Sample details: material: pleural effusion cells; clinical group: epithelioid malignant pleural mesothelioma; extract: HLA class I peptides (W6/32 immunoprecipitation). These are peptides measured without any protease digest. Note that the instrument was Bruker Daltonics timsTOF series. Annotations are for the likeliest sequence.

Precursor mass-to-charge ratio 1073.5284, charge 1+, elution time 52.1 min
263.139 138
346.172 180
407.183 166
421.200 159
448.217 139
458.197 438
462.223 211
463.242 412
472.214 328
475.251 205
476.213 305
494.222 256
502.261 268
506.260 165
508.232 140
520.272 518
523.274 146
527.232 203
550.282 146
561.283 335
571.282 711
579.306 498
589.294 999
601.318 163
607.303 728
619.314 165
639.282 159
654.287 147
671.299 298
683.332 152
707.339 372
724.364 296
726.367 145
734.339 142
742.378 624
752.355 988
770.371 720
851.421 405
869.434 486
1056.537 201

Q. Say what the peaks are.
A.
int. YV	263.14
b4	407.18
int. GSLY	421.20
b5-H2O	476.21
b5	494.22
a6	579.31
b6-H2O	589.29
b6	607.30
y6	724.36
a7	742.38
b7-H2O	752.36
b7	770.37
b8-H2O	851.42
b8	869.43

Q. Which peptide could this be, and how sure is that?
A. SYVGSLYVW
Certainty: firm, 99%

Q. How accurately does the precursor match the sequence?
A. Using the theoretical m/z of 1073.5302, one obtains an error of -1.7 ppm.

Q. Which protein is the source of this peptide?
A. CAAX prenyl protease 2 (RCE1, Q9Y256), residues 48 to 56.

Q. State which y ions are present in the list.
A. y6.

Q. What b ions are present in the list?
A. b4, b5, b6, b7 and b8.